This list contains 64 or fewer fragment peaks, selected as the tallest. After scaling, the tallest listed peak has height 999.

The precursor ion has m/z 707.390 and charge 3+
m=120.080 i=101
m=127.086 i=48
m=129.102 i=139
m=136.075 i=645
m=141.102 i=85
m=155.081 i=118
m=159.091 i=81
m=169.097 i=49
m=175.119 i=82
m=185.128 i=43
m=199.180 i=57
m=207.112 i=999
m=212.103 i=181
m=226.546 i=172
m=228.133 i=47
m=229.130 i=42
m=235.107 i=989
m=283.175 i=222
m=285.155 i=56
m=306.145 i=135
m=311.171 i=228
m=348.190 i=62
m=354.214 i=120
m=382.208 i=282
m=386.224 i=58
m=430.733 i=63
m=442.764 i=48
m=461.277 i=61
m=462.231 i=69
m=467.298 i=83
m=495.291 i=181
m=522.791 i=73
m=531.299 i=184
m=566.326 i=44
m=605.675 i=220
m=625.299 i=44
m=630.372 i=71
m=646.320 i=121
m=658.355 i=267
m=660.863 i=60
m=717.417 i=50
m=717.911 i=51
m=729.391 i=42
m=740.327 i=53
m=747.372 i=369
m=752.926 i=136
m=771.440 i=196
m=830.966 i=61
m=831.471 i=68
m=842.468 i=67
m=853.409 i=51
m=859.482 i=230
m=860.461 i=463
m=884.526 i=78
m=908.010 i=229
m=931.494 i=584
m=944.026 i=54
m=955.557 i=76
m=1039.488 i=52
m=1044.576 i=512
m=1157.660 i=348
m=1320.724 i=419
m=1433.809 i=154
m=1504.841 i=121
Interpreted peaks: a2 at 207.11; b2 at 235.11; immonium Y at 136.08; y8 at 931.49; y9 at 1044.58; y7 at 860.46; y11 at 1320.72; y6 at 747.37; y10 at 1157.66; PGGVA internal at 382.21; y16²⁺ at 859.48; y17²⁺ at 908.01; PGGV internal at 311.17; y17³⁺ at 605.68; y4 at 531.30; PGG internal at 212.10; PGGVAL internal at 495.29; y12 at 1433.81; y13²⁺ at 752.93; b3 at 306.15; y5 at 646.32; y13 at 1504.84; PG internal at 155.08; AP-CO internal at 141.10; y1 at 175.12; y9²⁺ at 522.79; y15²⁺ M+1 at 831.47; y7²⁺ at 430.73; ALY internal at 348.19; ALYI internal at 461.28; y15²⁺ at 830.97; y11²⁺ at 660.86; GGVA internal at 285.16; AP internal at 169.10; PG-CO internal at 127.09; GVA internal at 228.13; AL internal at 185.13
Peptide call: AYAPGGVALYILALTDNKNR
Estimated probability: 99%
Backbone bonds with an ion: 15 of 19
From protein: Probable transcriptional regulatory protein Ferpe_1384 (Ferpe_1384, H9UD65)
Position in protein: 89-108
Protein's organism: Fervidobacterium pennivorans
Measured neutral mass: 2119.148 Da
Termini: one end was not made by the enzyme

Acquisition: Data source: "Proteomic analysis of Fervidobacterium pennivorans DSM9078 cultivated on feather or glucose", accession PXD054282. The sample comes from Fervidobacterium pennivorans DSM 9078. Sample conditions: strain: DSM 9078; genome: CP003260. Digestion: trypsin. Measured on Orbitrap Exploris 480.